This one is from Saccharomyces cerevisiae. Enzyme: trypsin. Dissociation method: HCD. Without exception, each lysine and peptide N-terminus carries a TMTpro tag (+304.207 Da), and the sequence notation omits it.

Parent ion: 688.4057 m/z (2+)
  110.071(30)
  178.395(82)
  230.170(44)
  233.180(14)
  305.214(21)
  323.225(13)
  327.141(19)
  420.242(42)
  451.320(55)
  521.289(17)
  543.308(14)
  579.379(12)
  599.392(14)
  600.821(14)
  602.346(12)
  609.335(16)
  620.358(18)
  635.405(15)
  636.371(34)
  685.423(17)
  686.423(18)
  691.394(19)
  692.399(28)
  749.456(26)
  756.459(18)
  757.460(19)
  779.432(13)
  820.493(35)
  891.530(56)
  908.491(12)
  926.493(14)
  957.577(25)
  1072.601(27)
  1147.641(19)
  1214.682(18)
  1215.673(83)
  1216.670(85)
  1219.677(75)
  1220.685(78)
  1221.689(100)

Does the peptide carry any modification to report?
None.

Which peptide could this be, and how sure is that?
DTVASFK
Certainty: 99%
Close rivals: -

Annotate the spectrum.
451.320,y_1 +K
685.423,y_3 +SF
756.459,y_4 +A
420.242,b_1 +D
521.289,b_2 +T
620.358,b_3 +V
691.394,b_4 +A
602.346,b_3-H2O
305.214,cleaved tag

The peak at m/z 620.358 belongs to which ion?
The ion at m/z 620.358 is b_3, corresponding to the first 3 residues (DTV), charge 1+.

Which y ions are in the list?
y1, y3 and y4.

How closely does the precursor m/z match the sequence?
The error is -2.6 ppm, given a calculated m/z of 688.4075.

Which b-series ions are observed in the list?
b1, b2, b3 and b4.